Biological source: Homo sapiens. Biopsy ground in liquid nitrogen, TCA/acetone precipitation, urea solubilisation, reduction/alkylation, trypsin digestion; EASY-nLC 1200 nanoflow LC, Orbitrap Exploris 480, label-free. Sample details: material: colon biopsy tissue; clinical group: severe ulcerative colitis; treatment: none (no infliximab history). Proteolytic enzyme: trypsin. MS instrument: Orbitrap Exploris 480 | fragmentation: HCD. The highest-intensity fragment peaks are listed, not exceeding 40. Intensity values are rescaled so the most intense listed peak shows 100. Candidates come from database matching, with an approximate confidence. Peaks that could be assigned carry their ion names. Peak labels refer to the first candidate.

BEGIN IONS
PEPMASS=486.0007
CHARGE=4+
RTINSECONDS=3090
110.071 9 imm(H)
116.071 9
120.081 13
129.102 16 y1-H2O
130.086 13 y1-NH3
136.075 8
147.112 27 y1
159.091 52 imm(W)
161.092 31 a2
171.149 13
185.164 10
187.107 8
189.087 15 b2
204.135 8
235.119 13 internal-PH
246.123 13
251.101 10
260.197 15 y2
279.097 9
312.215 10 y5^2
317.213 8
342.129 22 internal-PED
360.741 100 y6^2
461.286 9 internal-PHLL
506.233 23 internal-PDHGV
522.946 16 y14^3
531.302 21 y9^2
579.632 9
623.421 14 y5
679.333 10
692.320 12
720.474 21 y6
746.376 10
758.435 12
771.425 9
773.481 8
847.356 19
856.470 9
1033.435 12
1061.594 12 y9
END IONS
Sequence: TSWPDHGVPEDPHLLLK, probability 90%
Formula: C89H133N23O26
Calculated mass: 1939.9792 Da
Error: -2.8 ppm
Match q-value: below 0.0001
From protein: Receptor-type tyrosine-protein phosphatase C (PTPRC, P08575)
Taxon: Homo sapiens
Residues whose order the peaks leave open: T1-S2, P4-V8, P9-D11, H13-L15